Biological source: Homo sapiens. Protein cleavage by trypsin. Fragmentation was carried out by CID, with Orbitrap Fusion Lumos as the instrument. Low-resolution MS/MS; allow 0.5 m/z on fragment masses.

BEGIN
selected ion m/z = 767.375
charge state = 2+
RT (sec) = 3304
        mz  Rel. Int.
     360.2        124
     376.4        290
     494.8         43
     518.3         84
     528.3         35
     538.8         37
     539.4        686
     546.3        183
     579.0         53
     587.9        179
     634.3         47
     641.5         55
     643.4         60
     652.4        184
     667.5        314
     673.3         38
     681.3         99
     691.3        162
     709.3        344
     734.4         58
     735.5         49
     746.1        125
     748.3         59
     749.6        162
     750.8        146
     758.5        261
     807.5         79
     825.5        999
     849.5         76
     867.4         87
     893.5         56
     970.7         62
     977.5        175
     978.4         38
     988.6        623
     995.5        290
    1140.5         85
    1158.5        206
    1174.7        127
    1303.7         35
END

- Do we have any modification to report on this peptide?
  Yes, this peptide carries a TMT 6/10/11-plex tag on K10.

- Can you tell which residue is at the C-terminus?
  The residue is lysine (K).

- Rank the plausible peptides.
  TEEWYGTQYK(+229.16)
Posterior probability: 99%

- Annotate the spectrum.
  b3 360.2
y1 376.4
y6++ 494.8
a4 518.3
b4-H2O 528.3
y2 539.4
b4 546.3
y7-H2O++ 579.0
y7++ 587.9
y8-H2O++ 643.4
y8++ 652.4
y3 667.5
a5 681.3
b5-H2O 691.3
b5 709.3
b6-H2O 748.3
precursor-H2O++ 758.5
y5-H2O 807.5
y5 825.5
b7-H2O 849.5
b7 867.4
y6-H2O 970.7
b8-H2O 977.5
y6 988.6
b8 995.5
b9-H2O 1140.5
b9 1158.5
y7 1174.7
y8 1303.7

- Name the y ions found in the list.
  y1, y2, y3, y5, y6, y7 and y8.

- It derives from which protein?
  Insulin-degrading enzyme (IDE, P14735), residues 492 to 501.

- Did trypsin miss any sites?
  Count: 0.